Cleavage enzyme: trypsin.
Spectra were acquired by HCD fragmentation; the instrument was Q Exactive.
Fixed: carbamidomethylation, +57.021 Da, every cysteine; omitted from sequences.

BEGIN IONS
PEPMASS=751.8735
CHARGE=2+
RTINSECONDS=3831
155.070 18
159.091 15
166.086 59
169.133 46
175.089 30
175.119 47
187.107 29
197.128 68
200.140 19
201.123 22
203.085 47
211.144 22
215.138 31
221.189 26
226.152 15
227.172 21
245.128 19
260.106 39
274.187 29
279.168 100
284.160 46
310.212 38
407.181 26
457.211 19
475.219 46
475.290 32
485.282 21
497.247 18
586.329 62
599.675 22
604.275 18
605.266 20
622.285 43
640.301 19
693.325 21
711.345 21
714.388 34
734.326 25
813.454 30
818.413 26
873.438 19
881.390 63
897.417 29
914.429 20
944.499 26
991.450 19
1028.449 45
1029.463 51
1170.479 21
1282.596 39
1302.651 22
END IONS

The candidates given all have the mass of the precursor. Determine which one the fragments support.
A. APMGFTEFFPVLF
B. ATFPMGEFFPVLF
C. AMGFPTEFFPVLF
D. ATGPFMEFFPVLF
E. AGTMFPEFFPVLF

The answer is C, AMGFPTEFFPVLF. A count of matched b and y ions gives 7 for A, 7 for B, 10 for C, 7 for D and 7 for E.

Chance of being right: 99%
What each peak is: 166.086 is y1, 279.168 is y2, 475.290 is y4, 203.085 is b2, 260.106 is b3, 407.181 is b4, 605.266 is b6, 734.326 is b7, 881.390 is b8, 1028.449 is b9, 175.089 is a2, 310.212 is int PVL, 475.219 is int FPTE, 622.285 is int PTEFF